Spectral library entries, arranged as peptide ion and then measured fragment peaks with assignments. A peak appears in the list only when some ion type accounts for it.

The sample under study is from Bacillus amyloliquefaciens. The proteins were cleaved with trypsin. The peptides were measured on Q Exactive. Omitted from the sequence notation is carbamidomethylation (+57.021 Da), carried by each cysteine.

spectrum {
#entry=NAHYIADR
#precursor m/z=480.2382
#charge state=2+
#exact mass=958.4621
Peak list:
110.072 = 100.0 immonium H; 112.087 = 4.3 immonium R-NH3; 136.076 = 16.7 immonium Y; 157.134 = 3.4 int. IA-CO; 158.093 = 20.3 a2
169.061 = 2.2 b2-NH3; 175.119 = 41.4 y1; 181.109 = 2.9 int. AH-CO; 185.129 = 1.8 int. IA; 186.088 = 3.3 b2
209.103 = 9.6 int. AH; 249.160 = 4.2 int. YI-CO; 277.157 = 2.7 int. YI; 290.146 = 3.1 y2; 301.129 = 13.1 int. HY
305.136 = 15.5 b3-H2O; 306.117 = 5.5 b3-NH3; 323.146 = 16.3 b3; 344.156 = 6.9 y3-NH3; 361.182 = 12.9 y3
387.698 = 38.0 y6^2+; 414.215 = 2.7 y7-H2O^2+; 423.217 = 2.9 y7^2+; 457.242 = 2.1 y4-NH3; 463.215 = 4.0 int. YIAD
469.183 = 1.6 b4-NH3; 471.727 = 4.2 precursor-NH3^2+; 474.267 = 43.1 y4; 486.209 = 5.2 b4; 620.309 = 2.3 y5-NH3
637.330 = 88.7 y5; 757.362 = 1.8 y6-NH3; 774.389 = 23.6 y6
}
Confidence: very high

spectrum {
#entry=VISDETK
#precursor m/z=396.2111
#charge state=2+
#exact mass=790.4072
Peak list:
102.055 = 12.7 immonium E; 129.103 = 45.3 y1-H2O; 130.086 = 17.1 y1-NH3; 147.113 = 33.3 y1; 185.165 = 82.4 a2
213.160 = 9.9 b2; 230.151 = 10.6 y2-H2O; 248.161 = 49.0 y2; 316.150 = 2.4 int. ISD; 332.108 = 13.8 int. SDE
359.195 = 17.7 y3-H2O; 377.202 = 13.4 y3; 433.155 = 6.6 int. SDET; 445.195 = 2.7 int. ISDE; 492.232 = 8.0 y4
561.251 = 7.2 y5-H2O; 579.263 = 100.0 y5; 674.339 = 3.6 y6-H2O; 692.349 = 27.2 y6
}
Confidence: very high

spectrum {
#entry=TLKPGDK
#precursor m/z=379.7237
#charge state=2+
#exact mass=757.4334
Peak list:
101.108 = 2.9 immonium K; 129.102 = 100.0 y1-H2O; 130.086 = 14.9 y1-NH3; 147.113 = 16.5 y1; 155.081 = 1.6 int. PG
187.144 = 87.2 a2; 215.139 = 8.1 b2; 226.155 = 1.4 int. KP; 242.187 = 5.3 int. LK; 262.140 = 9.5 y2
264.146 = 1.6 y5-NH3^2+; 270.109 = 15.1 int. PGD; 272.658 = 3.6 y5^2+; 319.162 = 14.9 y3; 329.198 = 1.7 y6^2+
370.720 = 2.9 precursor-H2O^2+; 398.204 = 17.0 y4-H2O; 416.214 = 86.2 y4; 526.298 = 10.3 y5-H2O; 544.309 = 44.6 y5
612.338 = 1.7 b6; 657.392 = 7.1 y6
}
Confidence: very high

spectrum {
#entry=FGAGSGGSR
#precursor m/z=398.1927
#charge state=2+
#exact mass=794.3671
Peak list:
112.088 = 4.8 immonium R-NH3; 120.081 = 100.0 immonium F; 158.093 = 7.9 y1-NH3; 175.120 = 20.0 y1; 177.103 = 13.4 a2
198.088 = 17.2 int. AGS-H2O; 205.098 = 29.6 b2; 216.099 = 3.0 int. AGS; 223.110 = 2.6 y5-H2O^2+; 245.126 = 2.1 y2-NH3
251.624 = 2.1 y6-H2O^2+; 302.147 = 2.3 y3-NH3; 315.653 = 1.9 y8-H2O^2+; 319.175 = 2.1 y3; 359.169 = 2.2 y4-NH3
376.197 = 8.8 y4; 463.228 = 8.9 y5; 502.240 = 2.3 y6-H2O; 520.250 = 30.4 y6; 591.287 = 27.1 y7
630.300 = 2.9 y8-H2O; 631.285 = 3.3 y8-NH3; 648.309 = 52.1 y8
}
Confidence: very high